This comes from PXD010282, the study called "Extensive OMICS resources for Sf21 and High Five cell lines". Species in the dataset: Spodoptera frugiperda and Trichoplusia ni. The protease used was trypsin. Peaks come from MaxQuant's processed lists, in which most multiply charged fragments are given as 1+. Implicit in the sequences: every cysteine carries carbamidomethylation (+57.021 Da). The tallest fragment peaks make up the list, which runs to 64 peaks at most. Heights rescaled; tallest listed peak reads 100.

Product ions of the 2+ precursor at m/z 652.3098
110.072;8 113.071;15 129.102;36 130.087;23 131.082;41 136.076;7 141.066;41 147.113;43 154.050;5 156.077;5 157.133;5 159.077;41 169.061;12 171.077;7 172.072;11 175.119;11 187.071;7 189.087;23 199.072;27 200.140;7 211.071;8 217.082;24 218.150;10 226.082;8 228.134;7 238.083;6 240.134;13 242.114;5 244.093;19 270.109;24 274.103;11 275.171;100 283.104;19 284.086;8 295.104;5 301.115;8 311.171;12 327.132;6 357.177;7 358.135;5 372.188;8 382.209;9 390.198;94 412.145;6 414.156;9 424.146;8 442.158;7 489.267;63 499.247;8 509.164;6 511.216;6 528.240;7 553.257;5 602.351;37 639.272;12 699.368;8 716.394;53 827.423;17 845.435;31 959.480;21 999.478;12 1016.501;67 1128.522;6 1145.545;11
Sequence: ASEGNENLVDGAK (prob. 0.99)
PTMs: none
Elemental formula: C52H86N16O23
Calculated monoisotopic mass: 1302.6052 Da
Explained intensity: 83%
Bond coverage: 11 of 12
Residues the ladder does not order: A1-S2
Marked peaks:
129.102  y1-H2O
130.087  y1-NH3
131.082  a2
141.066  b2-H2O
147.113  y1
159.077  b2
169.061  internal-EG-H2O
172.072  internal-GN
187.071  internal-EG
189.087  internal-SE-CO
199.072  internal-SE-H2O
200.140  y2-H2O
217.082  internal-SE
218.150  y2
226.082  internal-NE-H2O
228.134  internal-NL
244.093  internal-NE
270.109  b3-H2O
274.103  internal-SEG
275.171  y3
283.104  internal-EGN-H2O
301.115  internal-EGN
327.132  b4-H2O
357.177  internal-ENL
358.135  internal-NEN
372.188  y4-H2O
390.198  y4
442.158  b5-NH3
489.267  y5
602.351  y6
699.368  y7-NH3
716.394  y7
827.423  y8-H2O
845.435  y8
959.480  y9
999.478  y10-NH3
1016.501  y10
1128.522  y11-NH3
1145.545  y11